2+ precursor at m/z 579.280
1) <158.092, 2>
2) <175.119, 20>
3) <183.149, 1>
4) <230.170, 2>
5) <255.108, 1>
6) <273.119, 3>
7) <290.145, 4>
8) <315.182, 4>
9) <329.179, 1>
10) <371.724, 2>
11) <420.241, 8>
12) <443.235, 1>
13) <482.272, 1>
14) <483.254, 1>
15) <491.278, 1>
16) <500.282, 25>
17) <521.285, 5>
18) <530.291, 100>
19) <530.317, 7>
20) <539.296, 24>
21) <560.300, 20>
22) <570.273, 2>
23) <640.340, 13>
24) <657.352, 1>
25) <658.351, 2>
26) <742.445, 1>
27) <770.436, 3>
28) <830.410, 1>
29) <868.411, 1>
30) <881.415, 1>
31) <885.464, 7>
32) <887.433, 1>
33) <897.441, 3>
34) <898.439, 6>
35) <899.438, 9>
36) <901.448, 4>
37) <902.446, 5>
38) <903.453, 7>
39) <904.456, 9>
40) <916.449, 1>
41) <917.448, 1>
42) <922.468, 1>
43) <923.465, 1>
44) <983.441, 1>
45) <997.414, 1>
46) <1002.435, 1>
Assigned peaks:
175.119	y1
290.145	y2
500.282	y4
868.411	b5
983.441	b6
158.092	y1-17
273.119	y2-17
482.272	y4-18
483.254	y4-17
560.300	b3-98
657.352	b4-98
770.436	b5-98
885.464	b6-98
530.291	precursor-98^2+
570.273	precursor-18^2+
Candidates, best first: {"[TMTpro]-S[Phospho]GEPLDR": "99%"}
Molecular formula: C39[13C]7H78N11[15N]2O19P
Protein: 5-taurinomethyluridine-[tRNA] synthase subunit GTPB3, mitochondrial (GTPBP3, Q969Y2)
Protein positions: 87-93
Measured neutral mass: 1156.545 Da

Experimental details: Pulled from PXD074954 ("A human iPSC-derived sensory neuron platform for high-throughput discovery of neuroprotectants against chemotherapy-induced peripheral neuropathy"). Organism of origin: Homo sapiens. Sample conditions: run type: fraction series; extract: Fe-NTA phosphopeptide enrichment; fraction: 17. The protease used was trypsin. Instrument: Orbitrap Ascend; fragmentation: HCD.